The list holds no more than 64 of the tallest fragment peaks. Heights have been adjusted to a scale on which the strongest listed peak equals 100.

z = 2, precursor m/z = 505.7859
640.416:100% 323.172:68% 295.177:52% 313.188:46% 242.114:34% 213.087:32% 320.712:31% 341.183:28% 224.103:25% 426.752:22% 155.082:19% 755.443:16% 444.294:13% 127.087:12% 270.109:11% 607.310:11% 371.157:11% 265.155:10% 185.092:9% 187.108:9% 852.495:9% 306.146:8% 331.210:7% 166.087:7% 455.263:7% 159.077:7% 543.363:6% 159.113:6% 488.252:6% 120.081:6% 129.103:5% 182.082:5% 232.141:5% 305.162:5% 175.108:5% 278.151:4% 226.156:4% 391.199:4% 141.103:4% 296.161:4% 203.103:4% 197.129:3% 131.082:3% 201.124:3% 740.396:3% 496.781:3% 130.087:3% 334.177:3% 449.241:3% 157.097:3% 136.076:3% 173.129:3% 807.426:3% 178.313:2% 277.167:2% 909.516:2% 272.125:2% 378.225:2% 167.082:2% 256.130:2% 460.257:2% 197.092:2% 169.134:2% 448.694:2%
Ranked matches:
1. TGPDPVLVGR (high, 99%)
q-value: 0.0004; Protein: Cadherin-11 (CDH11, P55287); Position in protein: 67-76; Taxon: Homo sapiens; Peptide ends: one end was not made by the enzyme; Residues the ladder does not order: G9-R10
Explained peaks: a_2 131.082, b_2 159.077, y_2 232.141, b_3 256.130, GPD internal 270.109, y_6(2+) 320.712, y_3 331.210, b_4 371.157, y_7(2+) 378.225, y_8(2+) 426.752, y_4 444.294, y_9(2+) 455.263, precursor-H2O(2+) 496.781, y_5 543.363, y_6 640.416, y_7 755.443, y_8 852.495, y_9 909.516

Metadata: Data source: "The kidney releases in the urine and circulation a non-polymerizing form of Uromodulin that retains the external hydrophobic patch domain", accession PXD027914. The sample analysed here came from Homo sapiens. Recorded for this sample: method: Orbitrap Fusion Lumos, chymotrypsin digest, EThcD. Peptides were generated by digestion with chymotrypsin. The method of fragmentation was HCD.